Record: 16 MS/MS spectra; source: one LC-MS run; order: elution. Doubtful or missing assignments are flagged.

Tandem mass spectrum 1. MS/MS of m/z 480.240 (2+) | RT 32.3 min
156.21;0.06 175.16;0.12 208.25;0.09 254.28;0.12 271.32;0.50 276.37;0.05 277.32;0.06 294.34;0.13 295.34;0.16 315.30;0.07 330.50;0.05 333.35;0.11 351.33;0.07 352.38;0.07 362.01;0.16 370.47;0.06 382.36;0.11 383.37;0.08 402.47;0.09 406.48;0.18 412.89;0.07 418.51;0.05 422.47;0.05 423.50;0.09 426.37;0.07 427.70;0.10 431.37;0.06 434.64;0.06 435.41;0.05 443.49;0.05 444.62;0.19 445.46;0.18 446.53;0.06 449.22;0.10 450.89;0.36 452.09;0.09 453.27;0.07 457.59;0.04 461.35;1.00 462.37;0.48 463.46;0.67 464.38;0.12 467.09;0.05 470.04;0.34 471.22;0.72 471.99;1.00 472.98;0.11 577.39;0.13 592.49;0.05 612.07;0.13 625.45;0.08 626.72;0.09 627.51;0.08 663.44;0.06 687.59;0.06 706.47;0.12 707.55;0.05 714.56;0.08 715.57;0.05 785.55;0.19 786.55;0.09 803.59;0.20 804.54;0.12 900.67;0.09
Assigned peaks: none
Candidate peptides: no reliable match
Precursor neutral mass: 958.465 Da

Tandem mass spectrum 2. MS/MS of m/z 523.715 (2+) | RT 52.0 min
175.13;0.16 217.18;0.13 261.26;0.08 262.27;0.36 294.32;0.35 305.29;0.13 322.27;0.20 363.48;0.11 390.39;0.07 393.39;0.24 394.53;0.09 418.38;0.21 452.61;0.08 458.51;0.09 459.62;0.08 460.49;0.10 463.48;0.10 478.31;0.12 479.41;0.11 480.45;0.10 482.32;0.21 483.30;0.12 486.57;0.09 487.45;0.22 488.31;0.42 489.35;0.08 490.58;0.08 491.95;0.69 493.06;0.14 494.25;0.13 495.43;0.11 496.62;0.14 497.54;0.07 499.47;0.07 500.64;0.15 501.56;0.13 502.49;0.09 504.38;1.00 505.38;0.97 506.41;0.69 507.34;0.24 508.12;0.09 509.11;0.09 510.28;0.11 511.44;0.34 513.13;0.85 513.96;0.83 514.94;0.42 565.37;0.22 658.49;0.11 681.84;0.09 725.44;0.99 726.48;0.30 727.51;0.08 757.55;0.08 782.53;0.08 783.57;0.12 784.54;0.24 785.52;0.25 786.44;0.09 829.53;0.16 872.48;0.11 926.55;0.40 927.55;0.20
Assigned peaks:
ion	m/z
y1	175.13
y2	262.27
y4	418.38
y5	565.37
y6	725.44
y6 2+	363.48
b2	322.27
b3	482.32
b6	785.52
a2	294.32
a6	757.55
y7 or b7	872.48
y6 13C	726.48
b6 13C	786.44
Candidate peptides:
1) C(pam)FC(cam)M(ox)GVSR (0.55)
Precursor neutral mass: 1045.415 Da

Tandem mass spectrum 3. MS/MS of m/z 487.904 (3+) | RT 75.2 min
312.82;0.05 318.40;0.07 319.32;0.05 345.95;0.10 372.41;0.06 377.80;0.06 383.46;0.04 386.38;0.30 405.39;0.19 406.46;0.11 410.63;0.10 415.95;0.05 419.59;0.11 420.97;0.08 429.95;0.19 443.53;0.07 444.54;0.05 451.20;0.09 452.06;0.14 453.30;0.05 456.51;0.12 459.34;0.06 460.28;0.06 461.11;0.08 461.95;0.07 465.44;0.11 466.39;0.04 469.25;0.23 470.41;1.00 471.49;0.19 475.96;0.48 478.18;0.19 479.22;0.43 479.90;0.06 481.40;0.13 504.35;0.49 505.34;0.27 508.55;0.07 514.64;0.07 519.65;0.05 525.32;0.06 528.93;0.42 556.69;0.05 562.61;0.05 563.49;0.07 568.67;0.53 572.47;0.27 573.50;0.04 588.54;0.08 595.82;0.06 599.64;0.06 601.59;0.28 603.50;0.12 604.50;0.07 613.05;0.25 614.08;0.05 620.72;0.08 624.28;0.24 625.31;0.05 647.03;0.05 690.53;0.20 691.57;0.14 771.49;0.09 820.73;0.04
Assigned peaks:
ion	m/z
y9 2+	469.25
b5	525.32
b6	624.28
b7	771.49
b7 2+	386.38
b8 2+	429.95
b9 2+	479.22
b10 2+	528.93
b11 2+	572.47
b8-H2O 2+	420.97
b9-H2O 2+	470.41
b6 13C	625.31
Candidate peptides:
1) DHSGQVFSVVSN(deam)GK (0.95)
Explained intensity: 35% | Bond coverage: 7 of 13 | Precursor neutral mass: 1460.690 Da

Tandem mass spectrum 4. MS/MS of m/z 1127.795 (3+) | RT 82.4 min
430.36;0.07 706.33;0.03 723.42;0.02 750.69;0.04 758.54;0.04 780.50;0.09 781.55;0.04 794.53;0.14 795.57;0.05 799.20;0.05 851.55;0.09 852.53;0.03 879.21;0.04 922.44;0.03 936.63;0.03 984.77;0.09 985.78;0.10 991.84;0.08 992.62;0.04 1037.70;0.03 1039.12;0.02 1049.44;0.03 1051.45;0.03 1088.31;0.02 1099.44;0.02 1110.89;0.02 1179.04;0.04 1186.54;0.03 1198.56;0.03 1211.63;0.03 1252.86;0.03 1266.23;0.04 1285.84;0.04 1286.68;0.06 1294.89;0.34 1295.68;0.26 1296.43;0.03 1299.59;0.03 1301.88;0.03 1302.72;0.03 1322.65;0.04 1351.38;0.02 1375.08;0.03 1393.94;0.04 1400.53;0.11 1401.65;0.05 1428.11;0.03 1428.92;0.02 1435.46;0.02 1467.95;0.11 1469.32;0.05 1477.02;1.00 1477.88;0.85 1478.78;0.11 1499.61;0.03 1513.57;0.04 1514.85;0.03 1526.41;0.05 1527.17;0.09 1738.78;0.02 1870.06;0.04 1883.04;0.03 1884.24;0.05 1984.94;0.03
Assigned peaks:
ion	m/z
y5	723.42
y6	780.50
y8	922.44
y9	1037.70
y13	1499.61
y18 2+	984.77
y21 2+	1179.04
y23 2+	1294.89
y24 2+	1351.38
y26 2+	1428.11
y27 2+	1477.02
y28 2+	1526.41
b4	430.36
b8	794.53
b12	1299.59
b18	1883.04
b19 2+	985.78
b25 2+	1301.88
y27-H2O 2+	1467.95
b9 or y7	851.55
y6 13C	781.55
b8 13C	795.57
Candidate peptides:
1) DSQVPGPIGC(pam)NC(cam)DPQGSVSSQC(cam)DAAGQC(cam)QC(cam)K (0.70)
Precursor neutral mass: 3380.363 Da

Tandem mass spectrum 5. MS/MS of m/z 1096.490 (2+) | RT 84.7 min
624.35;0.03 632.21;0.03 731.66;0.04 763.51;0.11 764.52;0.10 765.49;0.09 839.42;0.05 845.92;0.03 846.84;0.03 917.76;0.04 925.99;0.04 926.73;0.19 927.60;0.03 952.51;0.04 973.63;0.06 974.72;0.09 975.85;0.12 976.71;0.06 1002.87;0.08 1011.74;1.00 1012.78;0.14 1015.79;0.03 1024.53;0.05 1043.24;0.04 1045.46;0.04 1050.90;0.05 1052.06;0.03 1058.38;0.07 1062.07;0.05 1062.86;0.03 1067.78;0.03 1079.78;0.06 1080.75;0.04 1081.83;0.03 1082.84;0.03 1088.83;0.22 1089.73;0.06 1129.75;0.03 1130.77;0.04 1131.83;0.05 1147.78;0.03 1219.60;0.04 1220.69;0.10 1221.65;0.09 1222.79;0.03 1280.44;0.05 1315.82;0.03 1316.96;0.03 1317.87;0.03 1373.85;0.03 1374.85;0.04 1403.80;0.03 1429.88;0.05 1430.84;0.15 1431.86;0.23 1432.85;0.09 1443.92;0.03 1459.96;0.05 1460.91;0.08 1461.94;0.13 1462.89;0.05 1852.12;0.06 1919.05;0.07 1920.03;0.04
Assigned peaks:
ion	m/z
y6	763.51
y8	973.63
y9	1129.75
y10	1315.82
y12	1459.96
b11	1219.60
b13	1429.88
b10-H2O	1045.46
Candidate peptides:
1) GDAVC(cam)TESGWRPLPSC(cam)EE(me)K (0.20)
2) GDAVC(cam)TESGWRPLPSC(cam)E(me)EK (0.20)
Precursor neutral mass: 2190.965 Da

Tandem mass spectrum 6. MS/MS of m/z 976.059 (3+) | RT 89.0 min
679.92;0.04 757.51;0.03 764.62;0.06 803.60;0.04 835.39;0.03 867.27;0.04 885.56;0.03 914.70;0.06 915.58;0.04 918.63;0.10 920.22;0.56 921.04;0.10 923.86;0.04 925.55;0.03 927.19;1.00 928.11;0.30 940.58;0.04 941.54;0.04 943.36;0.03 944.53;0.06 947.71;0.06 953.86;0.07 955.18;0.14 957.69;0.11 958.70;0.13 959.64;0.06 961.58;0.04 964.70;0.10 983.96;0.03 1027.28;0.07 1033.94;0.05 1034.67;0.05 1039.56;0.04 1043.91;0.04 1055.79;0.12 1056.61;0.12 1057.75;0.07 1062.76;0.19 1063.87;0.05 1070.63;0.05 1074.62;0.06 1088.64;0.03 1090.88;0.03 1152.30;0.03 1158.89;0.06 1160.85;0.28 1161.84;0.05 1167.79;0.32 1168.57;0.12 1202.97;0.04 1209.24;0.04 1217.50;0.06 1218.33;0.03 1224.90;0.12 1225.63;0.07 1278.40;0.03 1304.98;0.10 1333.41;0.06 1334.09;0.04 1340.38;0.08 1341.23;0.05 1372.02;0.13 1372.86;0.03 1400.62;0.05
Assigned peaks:
ion	m/z
y16 2+	920.22
y19 2+	1055.79
y21 2+	1160.85
y22 2+	1217.50
y23 2+	1304.98
y24 2+	1340.38
Candidate peptides:
1) SC(cam)AC(pam)NPLGTIPGGNPC(cam)DSETGHC(cam)YC(cam)K (0.40)
Precursor neutral mass: 2925.155 Da

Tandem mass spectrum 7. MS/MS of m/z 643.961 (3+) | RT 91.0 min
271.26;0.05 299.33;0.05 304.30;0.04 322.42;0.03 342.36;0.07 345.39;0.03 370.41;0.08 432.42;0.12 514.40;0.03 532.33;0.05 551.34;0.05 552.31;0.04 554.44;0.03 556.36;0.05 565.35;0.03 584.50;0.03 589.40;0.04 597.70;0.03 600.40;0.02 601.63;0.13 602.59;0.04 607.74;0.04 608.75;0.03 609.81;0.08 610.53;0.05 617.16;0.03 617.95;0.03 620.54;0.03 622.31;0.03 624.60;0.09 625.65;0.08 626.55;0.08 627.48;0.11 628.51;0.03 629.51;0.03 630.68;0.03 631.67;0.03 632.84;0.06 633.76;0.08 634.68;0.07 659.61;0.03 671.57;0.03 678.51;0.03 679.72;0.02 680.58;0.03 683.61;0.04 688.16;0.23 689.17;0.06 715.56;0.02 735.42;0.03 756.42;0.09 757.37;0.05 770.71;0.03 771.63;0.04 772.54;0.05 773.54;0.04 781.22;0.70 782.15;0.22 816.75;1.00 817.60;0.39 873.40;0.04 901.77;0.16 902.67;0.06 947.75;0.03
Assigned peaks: none
Candidate peptides: no peptide assigned
Precursor neutral mass: 1928.861 Da

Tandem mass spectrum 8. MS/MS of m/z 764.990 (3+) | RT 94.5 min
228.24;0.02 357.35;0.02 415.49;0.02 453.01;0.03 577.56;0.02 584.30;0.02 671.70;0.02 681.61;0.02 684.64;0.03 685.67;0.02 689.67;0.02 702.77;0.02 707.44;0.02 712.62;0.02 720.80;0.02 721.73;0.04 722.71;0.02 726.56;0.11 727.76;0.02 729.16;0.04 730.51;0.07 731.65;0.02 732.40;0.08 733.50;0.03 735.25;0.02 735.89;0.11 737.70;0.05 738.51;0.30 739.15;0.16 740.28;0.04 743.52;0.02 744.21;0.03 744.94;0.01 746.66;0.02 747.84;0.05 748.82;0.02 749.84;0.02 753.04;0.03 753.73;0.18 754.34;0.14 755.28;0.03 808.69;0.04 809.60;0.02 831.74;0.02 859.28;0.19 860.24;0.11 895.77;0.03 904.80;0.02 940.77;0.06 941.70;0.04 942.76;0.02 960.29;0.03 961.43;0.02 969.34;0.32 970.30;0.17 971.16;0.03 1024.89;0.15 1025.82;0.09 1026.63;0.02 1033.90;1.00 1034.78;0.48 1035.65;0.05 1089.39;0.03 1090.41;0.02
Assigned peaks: none
Candidate peptides: none found
Precursor neutral mass: 2291.948 Da

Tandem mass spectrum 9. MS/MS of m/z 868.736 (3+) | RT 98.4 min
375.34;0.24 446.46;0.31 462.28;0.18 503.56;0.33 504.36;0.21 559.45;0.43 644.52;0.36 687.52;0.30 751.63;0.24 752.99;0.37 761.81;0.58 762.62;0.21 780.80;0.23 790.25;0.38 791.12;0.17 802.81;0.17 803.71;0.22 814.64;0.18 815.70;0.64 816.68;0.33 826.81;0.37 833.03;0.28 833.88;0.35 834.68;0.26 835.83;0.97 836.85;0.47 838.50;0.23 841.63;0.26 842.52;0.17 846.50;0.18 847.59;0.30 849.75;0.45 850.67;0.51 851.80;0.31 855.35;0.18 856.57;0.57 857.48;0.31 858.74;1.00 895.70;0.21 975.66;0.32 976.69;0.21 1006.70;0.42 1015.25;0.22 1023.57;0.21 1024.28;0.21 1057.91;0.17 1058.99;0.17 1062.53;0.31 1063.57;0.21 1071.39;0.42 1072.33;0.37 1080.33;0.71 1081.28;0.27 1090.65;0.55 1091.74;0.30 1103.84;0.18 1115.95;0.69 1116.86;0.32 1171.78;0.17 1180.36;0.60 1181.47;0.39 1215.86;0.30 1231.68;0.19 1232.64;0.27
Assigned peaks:
ion	m/z
y3	375.34
y4	446.46
y5	559.45
y6	687.52
y8	975.66
y9	1103.84
y10	1232.64
b12 2+	751.63
b14 2+	895.70
b16 2+	1023.57
b17 2+	1080.33
b18 2+	1115.95
b19 2+	1180.36
b20 2+	1215.86
b7-H2O	841.63
a4	462.28
y7 or b13 2+	815.70
y8 13C	976.69
Candidate peptides:
1) E(me)GEC(cam)QQLREEVEQC(cam)QQLAEAR (0.40)
2) EGE(me)C(cam)QQLREEVEQC(cam)QQLAEAR (0.40)
Precursor neutral mass: 2603.186 Da

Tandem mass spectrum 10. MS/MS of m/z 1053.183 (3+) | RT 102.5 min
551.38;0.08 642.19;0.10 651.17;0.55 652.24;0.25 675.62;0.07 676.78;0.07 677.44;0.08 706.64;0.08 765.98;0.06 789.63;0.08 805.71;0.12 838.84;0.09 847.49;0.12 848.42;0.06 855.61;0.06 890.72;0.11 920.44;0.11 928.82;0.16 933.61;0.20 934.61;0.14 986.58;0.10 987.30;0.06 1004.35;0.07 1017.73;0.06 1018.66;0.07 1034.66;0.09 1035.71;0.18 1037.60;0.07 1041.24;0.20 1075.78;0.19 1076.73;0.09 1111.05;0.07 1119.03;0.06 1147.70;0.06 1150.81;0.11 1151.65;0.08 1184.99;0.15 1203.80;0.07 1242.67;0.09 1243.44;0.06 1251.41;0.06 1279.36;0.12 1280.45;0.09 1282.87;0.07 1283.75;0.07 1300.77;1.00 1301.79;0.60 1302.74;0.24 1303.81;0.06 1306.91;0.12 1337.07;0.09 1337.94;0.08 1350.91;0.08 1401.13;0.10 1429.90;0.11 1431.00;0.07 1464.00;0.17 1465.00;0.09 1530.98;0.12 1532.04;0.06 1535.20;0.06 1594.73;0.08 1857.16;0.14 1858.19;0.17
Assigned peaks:
ion	m/z
y5	551.38
y7	789.63
y8	890.72
y9	1018.66
y10	1075.78
y12	1203.80
y13	1300.77
y13 2+	651.17
y14	1429.90
y15	1530.98
y15 2+	765.98
y19 2+	1004.35
y24 2+	1279.36
y25 2+	1337.07
y26 2+	1401.13
y28 3+	986.58
b10	1037.60
b11	1150.81
b13	1350.91
b14	1464.00
b17	1857.16
b23 2+	1184.99
y13-H2O	1282.87
y13-NH3	1283.75
y16-H2O 2+	838.84
b16-H2O 2+	855.61
y16 2+ or y24-H2O 3+	847.49
y10 13C	1076.73
b11 13C	1151.65
y13 13C	1301.79
y14 13C	1431.00
b14 13C	1465.00
y15 13C	1532.04
b17 13C	1858.19
Candidate peptides:
1) LSGVQDGHQDISLLYTEPGAGQTHTAASFR isolated at M+1 (0.80)
Precursor neutral mass: 3156.527 Da (M+1 peak)

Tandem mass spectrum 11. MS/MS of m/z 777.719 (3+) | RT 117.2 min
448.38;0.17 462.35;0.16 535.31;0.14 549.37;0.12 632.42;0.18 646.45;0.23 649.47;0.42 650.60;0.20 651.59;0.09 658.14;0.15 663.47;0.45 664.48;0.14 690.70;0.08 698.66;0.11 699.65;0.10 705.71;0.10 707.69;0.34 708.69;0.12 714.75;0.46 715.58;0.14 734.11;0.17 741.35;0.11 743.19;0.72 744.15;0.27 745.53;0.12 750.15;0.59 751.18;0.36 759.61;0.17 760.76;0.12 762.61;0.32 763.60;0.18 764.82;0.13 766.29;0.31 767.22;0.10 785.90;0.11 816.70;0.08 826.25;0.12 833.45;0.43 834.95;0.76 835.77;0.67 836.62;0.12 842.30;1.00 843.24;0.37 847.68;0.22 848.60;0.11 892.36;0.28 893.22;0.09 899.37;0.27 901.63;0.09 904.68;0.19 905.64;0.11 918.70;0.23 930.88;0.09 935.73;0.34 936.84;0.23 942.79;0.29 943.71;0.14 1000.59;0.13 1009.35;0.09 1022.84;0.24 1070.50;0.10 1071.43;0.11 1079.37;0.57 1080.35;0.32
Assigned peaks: none
Candidate peptides: no peptide assigned
Precursor neutral mass: 2330.135 Da

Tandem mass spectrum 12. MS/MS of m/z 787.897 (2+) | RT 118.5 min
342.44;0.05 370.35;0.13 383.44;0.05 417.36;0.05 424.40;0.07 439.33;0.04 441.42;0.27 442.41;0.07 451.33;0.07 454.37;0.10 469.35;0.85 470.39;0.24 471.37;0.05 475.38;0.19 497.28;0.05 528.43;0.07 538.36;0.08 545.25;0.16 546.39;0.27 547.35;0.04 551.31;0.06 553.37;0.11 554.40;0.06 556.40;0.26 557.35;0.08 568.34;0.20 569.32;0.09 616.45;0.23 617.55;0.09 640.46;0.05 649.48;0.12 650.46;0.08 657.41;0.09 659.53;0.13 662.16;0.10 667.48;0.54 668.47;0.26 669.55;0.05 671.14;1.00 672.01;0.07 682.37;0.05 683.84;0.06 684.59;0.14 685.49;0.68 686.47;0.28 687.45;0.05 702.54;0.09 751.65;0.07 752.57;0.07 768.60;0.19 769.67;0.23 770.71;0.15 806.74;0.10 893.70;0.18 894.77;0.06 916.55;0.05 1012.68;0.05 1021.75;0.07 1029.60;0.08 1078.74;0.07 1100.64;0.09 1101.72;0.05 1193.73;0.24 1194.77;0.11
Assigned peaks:
ion	m/z
y4	475.38
y5	546.39
y6	659.53
y8	893.70
y9	1021.75
y10	1078.74
y11	1193.73
y12 2+	671.14
b4	497.28
b6	682.37
b8	916.55
b9	1029.60
b10	1100.64
y3-H2O	370.35
y5-H2O	528.43
b9-NH3	1012.68
a4	469.35
y5 13C	547.35
y8 13C	894.77
b10 13C	1101.72
y11 13C	1194.77
Candidate peptides:
1) AYFN(deam)GQSFIASIQK (0.99)
Explained intensity: 39% | Bond coverage: 8 of 13 | Precursor neutral mass: 1573.779 Da

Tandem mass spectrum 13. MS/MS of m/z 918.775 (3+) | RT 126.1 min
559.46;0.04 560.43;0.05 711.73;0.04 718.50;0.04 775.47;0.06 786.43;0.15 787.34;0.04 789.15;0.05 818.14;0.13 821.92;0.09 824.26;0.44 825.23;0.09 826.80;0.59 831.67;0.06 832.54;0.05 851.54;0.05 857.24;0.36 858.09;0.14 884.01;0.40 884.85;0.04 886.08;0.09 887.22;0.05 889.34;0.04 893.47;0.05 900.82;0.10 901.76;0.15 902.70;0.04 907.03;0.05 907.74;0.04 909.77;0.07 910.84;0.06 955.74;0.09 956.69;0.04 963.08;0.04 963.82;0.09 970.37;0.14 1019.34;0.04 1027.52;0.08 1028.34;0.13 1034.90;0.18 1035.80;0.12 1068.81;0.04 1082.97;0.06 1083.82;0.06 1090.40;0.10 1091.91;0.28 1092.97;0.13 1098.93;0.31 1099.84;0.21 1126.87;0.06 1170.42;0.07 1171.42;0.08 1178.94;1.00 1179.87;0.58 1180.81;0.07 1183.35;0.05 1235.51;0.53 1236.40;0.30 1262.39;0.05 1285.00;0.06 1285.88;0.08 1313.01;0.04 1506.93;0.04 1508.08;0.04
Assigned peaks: none
Candidate peptides: not identified
Precursor neutral mass: 2753.303 Da

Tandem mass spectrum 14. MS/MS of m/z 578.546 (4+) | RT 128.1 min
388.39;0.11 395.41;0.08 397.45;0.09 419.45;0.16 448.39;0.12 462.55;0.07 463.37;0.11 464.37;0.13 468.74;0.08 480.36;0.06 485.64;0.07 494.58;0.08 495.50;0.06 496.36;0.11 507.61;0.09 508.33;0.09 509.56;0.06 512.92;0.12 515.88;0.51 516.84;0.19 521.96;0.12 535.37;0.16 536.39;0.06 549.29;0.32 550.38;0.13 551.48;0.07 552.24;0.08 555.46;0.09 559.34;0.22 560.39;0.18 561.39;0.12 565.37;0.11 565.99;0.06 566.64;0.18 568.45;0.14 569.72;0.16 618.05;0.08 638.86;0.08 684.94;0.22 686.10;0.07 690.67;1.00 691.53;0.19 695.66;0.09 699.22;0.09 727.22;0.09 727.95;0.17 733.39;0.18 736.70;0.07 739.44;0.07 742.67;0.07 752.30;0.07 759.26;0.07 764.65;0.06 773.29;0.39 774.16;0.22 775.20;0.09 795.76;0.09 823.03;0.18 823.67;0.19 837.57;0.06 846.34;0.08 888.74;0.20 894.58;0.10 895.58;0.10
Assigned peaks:
ion	m/z
y3	388.39
y4	535.37
y10 2+	638.86
y11 2+	695.66
y18 3+	690.67
b15 2+	823.03
b15 3+	549.29
b16 2+	888.74
y4 13C	536.39
Candidate peptides:
1) LQGAHLTSILSHEEQMFVNR isolated at M+1 (0.45)
2) LQ(deam)GAHLTSILSHEEQMFVNR (0.15)
3) LQGAHLTSILSHEEQ(deam)MFVNR (0.15)
4) LQGAHLTSILSHEEQMFVN(deam)R (0.05)
Precursor neutral mass: 2310.155 Da (M+1 peak)

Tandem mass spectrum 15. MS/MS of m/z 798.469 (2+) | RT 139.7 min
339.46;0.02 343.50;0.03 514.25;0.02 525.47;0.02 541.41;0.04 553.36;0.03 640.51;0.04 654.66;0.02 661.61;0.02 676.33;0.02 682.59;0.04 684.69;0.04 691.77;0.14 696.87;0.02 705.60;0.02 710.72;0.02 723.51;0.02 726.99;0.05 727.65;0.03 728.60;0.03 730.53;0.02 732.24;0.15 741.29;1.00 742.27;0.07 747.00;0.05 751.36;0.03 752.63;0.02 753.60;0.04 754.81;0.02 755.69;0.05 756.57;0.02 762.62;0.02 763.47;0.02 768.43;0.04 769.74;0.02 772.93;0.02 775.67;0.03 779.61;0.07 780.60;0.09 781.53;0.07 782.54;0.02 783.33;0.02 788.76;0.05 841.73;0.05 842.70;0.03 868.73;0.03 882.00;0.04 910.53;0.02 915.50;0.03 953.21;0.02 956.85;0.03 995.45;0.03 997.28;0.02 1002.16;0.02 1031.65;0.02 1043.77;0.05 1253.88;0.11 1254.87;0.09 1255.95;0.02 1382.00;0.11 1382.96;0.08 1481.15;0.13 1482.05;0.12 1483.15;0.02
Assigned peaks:
ion	m/z
y3	343.50
y6	640.51
y7	755.69
y8	868.73
b7	728.60
b8	841.73
b9	956.85
b10	1043.77
b12	1253.88
b14	1481.15
b14 2+	741.29
b7-H2O	710.72
b14-H2O 2+	732.24
y13 2+ or b13 2+	691.77
y13 or b13	1382.00
y7 13C	756.57
b8 13C	842.70
b12 13C	1254.87
b14 13C	1482.05
Candidate peptides:
1) TLADLTLLDSPIKVP (0.99)
Explained intensity: 61% | Bond coverage: 6 of 14 | Precursor neutral mass: 1594.923 Da

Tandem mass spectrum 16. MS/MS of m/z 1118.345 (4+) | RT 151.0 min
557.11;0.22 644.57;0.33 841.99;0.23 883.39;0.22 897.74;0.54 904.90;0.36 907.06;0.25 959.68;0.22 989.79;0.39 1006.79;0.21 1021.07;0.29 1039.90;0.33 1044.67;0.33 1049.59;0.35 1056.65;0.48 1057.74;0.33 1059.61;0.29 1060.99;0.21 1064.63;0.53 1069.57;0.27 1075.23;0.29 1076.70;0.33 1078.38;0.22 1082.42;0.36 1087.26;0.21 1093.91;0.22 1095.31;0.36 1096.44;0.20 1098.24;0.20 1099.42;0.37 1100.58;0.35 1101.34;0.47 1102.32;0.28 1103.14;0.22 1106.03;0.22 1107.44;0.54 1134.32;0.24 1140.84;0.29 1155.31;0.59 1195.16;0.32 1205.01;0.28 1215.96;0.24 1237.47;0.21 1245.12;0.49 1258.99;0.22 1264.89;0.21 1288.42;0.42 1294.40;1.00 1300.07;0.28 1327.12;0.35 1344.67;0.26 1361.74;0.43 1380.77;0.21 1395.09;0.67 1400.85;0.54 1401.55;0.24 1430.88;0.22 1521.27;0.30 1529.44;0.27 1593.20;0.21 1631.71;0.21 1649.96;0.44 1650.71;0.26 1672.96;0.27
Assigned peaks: none
Candidate peptides: none found
Precursor neutral mass: 4469.351 Da

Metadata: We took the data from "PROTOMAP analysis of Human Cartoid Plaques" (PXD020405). The sample derives from Homo sapiens. The study compares the proteome of ruptured (ulcerated) regions of human carotid atherosclerotic plaques with stable plaque tissue from the same specimens, using the PROTOMAP approach. 100 µg protein extract separated on 10% SDS-PAGE; each lane cut into 22 bands, in-gel trypsin digestion; label-free LC-MS/MS on LTQ or LTQ Orbitrap Velos. Conditions of this sample: material: carotid atherosclerotic plaque tissue; clinical group: carotid atherosclerosis; method: SDS-PAGE in-gel tryptic digest, label-free LC-MS/MS; fraction: gel band 2. The sample was digested using trypsin. The method of fragmentation was CID. MS2 resolution: low (0.5 m/z tolerance).